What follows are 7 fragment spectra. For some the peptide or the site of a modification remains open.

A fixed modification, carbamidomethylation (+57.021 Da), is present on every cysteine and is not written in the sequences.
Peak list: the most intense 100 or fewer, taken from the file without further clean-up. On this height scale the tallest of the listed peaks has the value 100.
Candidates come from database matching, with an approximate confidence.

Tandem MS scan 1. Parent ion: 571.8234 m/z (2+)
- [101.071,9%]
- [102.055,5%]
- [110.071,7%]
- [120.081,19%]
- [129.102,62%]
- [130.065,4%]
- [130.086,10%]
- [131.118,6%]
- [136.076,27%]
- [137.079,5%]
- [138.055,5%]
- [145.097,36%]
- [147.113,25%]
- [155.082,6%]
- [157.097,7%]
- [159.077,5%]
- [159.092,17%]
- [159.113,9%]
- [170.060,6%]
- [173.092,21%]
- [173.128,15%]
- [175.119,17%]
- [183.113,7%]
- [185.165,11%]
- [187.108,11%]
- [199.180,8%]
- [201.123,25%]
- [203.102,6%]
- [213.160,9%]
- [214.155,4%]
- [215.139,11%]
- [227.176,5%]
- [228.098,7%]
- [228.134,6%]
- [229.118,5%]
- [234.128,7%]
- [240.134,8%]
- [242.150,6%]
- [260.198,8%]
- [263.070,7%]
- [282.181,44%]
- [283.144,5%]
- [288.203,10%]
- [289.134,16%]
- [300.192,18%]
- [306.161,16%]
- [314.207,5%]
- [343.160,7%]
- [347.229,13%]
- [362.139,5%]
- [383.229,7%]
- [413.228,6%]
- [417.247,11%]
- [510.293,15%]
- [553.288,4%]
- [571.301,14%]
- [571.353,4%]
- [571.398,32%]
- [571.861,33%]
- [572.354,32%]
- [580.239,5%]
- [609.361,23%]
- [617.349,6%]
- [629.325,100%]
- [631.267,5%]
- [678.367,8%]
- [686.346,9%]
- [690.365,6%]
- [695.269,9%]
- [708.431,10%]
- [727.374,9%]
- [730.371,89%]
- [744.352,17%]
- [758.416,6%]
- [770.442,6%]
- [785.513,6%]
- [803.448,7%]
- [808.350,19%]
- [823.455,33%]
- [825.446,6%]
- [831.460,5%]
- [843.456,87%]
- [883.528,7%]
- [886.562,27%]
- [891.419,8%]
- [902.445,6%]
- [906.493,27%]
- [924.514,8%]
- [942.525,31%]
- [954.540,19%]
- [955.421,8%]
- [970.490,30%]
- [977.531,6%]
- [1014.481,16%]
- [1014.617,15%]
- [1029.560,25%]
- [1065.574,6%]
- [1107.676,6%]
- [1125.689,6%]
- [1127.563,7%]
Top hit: LSVLTPDELR, almost certain
Matched peaks:
102.06 imm. E
173.13 a2
175.12 y1
183.11 b2-H2O
201.12 b2
282.18 b3-H2O
288.20 y2
300.19 b3
306.16 y5-H2O(2+)
314.21 internal VLT
413.23 y7-H2O(2+)
417.25 y3
629.33 y5
730.37 y6
825.45 y7-H2O
843.46 y7
924.51 y8-H2O
942.53 y8
1029.56 y9

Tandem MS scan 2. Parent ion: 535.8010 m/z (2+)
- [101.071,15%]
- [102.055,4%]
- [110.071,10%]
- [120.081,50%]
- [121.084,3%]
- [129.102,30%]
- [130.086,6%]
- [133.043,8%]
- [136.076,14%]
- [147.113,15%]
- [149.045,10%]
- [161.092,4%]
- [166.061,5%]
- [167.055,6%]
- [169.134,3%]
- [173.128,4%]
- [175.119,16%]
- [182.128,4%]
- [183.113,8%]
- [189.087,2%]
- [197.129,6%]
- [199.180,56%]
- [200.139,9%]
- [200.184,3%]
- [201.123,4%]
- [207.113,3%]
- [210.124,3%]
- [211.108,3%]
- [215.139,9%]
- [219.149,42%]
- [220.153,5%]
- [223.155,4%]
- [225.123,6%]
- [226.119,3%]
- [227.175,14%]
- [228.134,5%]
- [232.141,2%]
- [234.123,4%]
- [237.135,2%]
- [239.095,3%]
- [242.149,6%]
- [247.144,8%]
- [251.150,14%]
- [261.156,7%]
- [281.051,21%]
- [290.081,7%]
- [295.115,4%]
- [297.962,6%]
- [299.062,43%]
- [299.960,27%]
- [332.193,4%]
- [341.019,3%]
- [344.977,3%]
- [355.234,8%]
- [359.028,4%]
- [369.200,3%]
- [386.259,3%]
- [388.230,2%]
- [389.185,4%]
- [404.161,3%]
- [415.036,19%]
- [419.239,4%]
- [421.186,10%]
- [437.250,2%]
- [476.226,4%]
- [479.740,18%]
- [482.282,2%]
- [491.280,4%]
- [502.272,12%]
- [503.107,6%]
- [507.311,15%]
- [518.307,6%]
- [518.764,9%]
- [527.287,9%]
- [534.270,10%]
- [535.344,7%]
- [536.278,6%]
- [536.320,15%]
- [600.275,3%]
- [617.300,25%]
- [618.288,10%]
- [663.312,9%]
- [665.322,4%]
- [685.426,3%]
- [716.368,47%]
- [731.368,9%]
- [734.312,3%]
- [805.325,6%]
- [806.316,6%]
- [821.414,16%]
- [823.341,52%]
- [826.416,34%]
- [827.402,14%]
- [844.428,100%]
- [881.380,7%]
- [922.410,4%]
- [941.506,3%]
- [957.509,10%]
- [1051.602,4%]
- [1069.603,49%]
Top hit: IIQVDNNVR, almost certain
Matched peaks:
101.07 imm. Q
175.12 y1
199.18 a2
200.18 a2 M+1
227.18 b2
355.23 b3
388.23 y3
502.27 y4
527.29 parent-NH3(2+)
600.28 y5-NH3
617.30 y5
716.37 y6
826.42 y7-H2O
827.40 y7-NH3
844.43 y7
957.51 y8

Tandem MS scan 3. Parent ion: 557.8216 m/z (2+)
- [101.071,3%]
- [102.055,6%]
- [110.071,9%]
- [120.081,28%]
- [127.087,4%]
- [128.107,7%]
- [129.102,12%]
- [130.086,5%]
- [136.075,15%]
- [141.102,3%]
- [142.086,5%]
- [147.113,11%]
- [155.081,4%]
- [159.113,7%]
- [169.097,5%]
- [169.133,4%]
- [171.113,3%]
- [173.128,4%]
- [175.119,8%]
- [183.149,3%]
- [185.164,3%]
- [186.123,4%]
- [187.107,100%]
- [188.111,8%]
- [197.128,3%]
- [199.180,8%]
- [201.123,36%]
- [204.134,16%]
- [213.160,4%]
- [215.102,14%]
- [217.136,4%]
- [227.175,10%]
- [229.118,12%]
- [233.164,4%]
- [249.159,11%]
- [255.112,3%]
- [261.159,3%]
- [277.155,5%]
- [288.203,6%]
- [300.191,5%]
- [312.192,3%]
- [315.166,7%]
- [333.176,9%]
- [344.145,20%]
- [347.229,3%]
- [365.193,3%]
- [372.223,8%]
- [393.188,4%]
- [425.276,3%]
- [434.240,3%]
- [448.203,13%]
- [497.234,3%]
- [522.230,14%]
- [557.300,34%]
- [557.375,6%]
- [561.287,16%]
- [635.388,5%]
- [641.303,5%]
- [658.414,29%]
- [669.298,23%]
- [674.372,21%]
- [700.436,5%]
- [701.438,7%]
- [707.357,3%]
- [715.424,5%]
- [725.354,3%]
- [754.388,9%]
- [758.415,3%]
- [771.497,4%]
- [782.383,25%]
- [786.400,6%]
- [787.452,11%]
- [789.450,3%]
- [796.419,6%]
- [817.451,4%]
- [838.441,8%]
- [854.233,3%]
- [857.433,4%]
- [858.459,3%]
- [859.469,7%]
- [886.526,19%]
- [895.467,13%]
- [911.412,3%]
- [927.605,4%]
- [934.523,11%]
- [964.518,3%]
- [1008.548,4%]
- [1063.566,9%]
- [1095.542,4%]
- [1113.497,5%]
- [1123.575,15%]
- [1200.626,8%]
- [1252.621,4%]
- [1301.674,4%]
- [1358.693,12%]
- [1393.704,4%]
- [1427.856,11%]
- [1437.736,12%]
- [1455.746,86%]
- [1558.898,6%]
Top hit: DIDIPTIISK, highly likely
Matched peaks:
129.10 y1-H2O
130.09 y1-NH3
147.11 y1
201.12 a2
229.12 b2
344.15 b3
347.23 y3
658.41 y6
771.50 y7
886.53 y8

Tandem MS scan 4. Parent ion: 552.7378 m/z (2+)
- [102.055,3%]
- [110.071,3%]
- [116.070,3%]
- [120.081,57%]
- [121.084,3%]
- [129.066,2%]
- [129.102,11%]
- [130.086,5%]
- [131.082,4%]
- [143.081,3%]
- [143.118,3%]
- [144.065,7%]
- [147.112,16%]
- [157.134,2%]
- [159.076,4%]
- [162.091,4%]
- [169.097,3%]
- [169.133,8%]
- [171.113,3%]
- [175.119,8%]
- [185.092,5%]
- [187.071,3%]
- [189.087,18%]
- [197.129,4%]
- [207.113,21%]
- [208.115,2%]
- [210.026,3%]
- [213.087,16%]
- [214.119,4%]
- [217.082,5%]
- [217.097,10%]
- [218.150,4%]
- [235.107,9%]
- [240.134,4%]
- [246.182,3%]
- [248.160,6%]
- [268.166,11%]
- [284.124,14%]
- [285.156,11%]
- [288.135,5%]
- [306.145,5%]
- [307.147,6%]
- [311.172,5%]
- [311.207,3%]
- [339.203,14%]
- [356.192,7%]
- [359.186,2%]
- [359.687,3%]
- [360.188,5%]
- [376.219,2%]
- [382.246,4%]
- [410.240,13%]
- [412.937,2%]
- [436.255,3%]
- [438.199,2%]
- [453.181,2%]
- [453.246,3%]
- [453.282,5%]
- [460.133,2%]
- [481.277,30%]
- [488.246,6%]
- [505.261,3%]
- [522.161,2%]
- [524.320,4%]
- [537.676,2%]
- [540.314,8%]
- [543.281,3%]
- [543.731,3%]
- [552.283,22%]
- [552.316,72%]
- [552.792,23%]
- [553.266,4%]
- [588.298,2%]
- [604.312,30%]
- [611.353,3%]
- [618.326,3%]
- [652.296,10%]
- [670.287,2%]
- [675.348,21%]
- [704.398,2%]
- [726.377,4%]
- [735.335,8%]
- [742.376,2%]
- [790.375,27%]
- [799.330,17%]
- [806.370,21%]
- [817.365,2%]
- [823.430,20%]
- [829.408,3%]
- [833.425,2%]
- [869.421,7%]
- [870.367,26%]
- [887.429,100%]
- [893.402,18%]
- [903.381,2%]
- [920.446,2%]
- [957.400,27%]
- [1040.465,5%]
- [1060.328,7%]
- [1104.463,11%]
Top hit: FSAM[Oxidation]M[Oxidation]EQTK, almost certain
Matched peaks:
102.06 imm. E
120.08 imm. F
121.08 imm. F M+1
129.10 y1-H2O
130.09 y1-NH3
147.11 y1
207.11 a2
208.12 a2 M+1
217.10 b2-H2O
235.11 b2
248.16 y2
288.14 b3-H2O
306.15 b3
376.22 y3
453.18 b4
505.26 y4
543.73 parent-H2O(2+)
588.30 y5-CH4SO
652.30 y5
735.34 y6-CH4SO
799.33 y6
806.37 y7-CH4SO
870.37 y7
893.40 y8-CH4SO
957.40 y8
1104.46 parent

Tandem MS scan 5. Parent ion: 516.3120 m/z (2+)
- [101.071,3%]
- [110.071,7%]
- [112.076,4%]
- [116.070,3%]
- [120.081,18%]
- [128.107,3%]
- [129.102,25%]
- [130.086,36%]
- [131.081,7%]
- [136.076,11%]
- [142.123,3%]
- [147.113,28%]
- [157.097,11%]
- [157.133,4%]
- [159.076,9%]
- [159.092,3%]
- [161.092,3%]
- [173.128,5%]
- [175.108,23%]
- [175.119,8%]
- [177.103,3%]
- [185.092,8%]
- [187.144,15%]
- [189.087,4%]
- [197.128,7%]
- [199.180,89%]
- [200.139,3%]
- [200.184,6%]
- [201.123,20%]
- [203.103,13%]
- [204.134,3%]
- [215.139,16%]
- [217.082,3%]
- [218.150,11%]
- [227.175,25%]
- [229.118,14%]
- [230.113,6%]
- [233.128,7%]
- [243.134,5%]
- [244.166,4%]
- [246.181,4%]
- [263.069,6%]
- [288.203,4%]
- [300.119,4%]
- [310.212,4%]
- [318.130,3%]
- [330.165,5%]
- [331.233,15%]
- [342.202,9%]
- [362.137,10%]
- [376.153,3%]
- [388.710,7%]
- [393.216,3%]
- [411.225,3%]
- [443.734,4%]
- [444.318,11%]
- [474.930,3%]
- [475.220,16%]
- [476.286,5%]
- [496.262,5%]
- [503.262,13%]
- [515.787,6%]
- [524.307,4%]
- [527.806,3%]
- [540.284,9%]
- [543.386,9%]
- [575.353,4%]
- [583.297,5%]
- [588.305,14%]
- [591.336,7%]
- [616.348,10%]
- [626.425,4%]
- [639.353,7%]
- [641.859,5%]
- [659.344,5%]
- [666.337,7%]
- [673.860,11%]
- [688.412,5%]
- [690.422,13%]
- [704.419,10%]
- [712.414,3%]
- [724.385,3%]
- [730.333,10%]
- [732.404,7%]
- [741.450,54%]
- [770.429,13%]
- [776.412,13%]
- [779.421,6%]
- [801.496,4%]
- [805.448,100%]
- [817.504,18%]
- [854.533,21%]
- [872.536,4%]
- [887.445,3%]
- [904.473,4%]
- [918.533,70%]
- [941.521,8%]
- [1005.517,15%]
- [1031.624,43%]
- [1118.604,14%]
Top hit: ILDM[Oxidation]VLLAK, about even; alternatively ILDM[Oxidation]VILAK, less likely
The I/L forms fit the peaks equally well.
Matched peaks for the first candidate:
129.10 y1-H2O
130.09 y1-NH3
147.11 y1
199.18 a2
200.14 y2-H2O
200.18 a2 M+1
201.12 y2-NH3
218.15 y2
227.18 b2
331.23 y3
342.20 b3
362.14 internal DM[Oxidation]V
376.15 internal LDM[Oxidation]
444.32 y4
475.22 internal LDM[Oxidation]V
524.31 b5-CH4SO
543.39 y5
588.31 b5
626.43 y6-CH4SO
690.42 y6
741.45 y7-CH4SO
805.45 y7
854.53 y8-CH4SO
918.53 y8

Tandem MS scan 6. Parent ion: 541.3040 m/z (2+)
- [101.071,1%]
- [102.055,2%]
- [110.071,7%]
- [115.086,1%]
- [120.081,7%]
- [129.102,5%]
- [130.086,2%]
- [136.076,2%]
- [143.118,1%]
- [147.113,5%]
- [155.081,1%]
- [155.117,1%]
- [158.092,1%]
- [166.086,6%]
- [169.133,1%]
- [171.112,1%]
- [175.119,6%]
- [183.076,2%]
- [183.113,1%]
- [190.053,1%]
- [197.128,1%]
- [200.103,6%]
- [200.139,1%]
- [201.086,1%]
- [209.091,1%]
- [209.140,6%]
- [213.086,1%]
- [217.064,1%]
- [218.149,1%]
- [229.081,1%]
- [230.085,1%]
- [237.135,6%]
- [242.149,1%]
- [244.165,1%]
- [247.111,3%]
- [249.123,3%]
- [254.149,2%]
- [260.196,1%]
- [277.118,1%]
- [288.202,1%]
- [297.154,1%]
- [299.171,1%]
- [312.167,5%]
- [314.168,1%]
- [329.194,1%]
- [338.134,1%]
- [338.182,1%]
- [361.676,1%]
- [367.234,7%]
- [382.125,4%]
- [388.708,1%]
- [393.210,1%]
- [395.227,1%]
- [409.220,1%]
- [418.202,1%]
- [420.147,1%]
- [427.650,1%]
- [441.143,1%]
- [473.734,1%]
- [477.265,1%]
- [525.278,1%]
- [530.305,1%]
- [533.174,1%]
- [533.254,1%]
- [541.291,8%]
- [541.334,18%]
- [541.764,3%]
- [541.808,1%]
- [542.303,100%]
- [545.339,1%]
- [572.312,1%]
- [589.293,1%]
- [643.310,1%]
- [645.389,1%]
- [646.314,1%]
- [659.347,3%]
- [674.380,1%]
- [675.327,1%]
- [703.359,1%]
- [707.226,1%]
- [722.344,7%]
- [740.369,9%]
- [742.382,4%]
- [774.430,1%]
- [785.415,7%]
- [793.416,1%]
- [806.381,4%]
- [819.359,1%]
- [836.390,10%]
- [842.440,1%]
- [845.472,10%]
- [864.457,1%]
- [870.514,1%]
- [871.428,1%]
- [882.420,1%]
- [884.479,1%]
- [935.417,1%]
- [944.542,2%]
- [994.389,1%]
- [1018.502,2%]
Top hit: HVAELATAAAK, almost certain
Matched peaks:
102.06 imm. E
110.07 imm. H
129.10 y1-H2O
130.09 y1-NH3
147.11 y1
200.14 y2-H2O
209.14 a2
218.15 y2
237.14 b2
645.39 y7
774.43 y8
793.42 b8
845.47 y9
864.46 b9
944.54 y10

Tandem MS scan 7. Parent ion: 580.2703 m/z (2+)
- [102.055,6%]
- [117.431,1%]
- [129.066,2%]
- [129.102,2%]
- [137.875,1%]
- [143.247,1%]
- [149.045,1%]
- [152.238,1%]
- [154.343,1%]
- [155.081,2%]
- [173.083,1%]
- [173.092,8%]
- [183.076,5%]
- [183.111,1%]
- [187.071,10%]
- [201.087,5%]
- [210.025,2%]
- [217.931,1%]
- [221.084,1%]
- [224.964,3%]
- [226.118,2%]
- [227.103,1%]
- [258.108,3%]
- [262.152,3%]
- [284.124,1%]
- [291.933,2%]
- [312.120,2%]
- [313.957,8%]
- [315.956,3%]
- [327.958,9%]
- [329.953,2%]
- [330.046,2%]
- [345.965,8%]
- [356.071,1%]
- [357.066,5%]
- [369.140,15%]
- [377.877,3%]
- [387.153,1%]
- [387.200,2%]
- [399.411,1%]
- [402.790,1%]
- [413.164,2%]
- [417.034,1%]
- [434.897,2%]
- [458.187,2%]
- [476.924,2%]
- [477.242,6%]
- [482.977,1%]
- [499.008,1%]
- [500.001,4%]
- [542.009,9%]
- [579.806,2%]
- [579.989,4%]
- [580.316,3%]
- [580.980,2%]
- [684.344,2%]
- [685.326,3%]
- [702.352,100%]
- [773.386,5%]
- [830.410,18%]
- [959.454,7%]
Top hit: EAEGAPQSQSR, almost certain
Matched peaks:
102.06 a1
129.07 internal GA
173.09 a2
183.08 b2-H2O
187.07 internal EG
201.09 b2
226.12 internal PQ
258.11 internal AEG
262.15 y2
312.12 b3-H2O
369.14 b4-H2O
387.15 b4
387.20 y7(2+)
458.19 b5
477.24 y4
684.34 y6-H2O
685.33 y6-NH3
702.35 y6
773.39 y7
830.41 y8
959.45 y9

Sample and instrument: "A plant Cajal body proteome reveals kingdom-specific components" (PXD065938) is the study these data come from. This one is from Nicotiana benthamiana. The study isolates plant Cajal bodies from Nicotiana benthamiana leaves by fluorescence-activated nuclei and particle sorting of coilin-GFP-labelled particles and profiles them by label-free proteomics against nuclear input and negative-control samples. TurboID proximity labelling with Cajal body proteins as baits, against free TurboID, complements the isolated proteome. The deposited runs are search-engine peak list partitions, each pooling spectra from all samples of one experiment. Peptides were generated by digestion with trypsin. These are deconvoluted peaks, so an ion of higher charge, the precursor included, can appear at its 1+ m/z.